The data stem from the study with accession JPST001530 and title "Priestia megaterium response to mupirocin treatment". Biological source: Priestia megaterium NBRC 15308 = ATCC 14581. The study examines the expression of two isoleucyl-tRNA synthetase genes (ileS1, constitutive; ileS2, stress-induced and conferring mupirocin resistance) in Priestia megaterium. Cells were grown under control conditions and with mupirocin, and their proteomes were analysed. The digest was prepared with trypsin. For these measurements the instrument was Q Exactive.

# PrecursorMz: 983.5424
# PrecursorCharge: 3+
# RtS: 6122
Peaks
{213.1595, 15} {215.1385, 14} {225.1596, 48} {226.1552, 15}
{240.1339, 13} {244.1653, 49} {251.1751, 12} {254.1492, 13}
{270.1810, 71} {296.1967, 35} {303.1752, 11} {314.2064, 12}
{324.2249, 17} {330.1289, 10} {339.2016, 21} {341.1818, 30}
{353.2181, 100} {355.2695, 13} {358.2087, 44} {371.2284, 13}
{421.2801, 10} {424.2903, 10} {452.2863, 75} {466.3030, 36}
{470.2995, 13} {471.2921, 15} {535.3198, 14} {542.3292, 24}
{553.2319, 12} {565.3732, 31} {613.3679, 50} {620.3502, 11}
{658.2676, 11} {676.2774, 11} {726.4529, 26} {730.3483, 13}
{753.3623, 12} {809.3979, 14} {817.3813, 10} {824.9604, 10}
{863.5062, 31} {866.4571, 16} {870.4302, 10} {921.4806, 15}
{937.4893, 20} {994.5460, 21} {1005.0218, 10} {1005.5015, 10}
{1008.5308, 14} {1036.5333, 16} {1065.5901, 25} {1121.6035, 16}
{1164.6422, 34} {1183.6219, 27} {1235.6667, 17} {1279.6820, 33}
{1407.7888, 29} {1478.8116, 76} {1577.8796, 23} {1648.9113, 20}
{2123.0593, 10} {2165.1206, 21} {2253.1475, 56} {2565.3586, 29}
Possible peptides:
* IGVLTVLSGTTEEAVAKDVAMHIAAINPK | probable
Modifications: none
Chemical formula: C130H222N34O41S
Precursor error: +0.0 ppm
Bonds covered: 18 of 28
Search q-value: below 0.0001
Source protein: Elongation factor Ts (tsf, A0A0B6AK42)
Location: 162-190
Identified fragments:
213.1595  internal VL
215.1385  internal LT
226.1552  y2-H2O+
244.1653  y2+
270.1810  b3+
296.1967  internal VLT-H2O
314.2064  internal VLT
330.1289  internal EEA
341.1818  y3-NH3+
358.2087  y3+
371.2284  internal GVLT
466.3030  b5-H2O+
471.2921  y4+
542.3292  y5+
565.3732  b6-H2O+
613.3679  y6+
726.4529  y7+
824.9604  y16++
863.5062  y8+
994.5460  y9+
1065.5901  y10+
1164.6422  y11+
1183.6219  y23++
1279.6820  y12+
1407.7888  y13+
1478.8116  y14+
1577.8796  y15+
1648.9113  y16+
2253.1475  y22+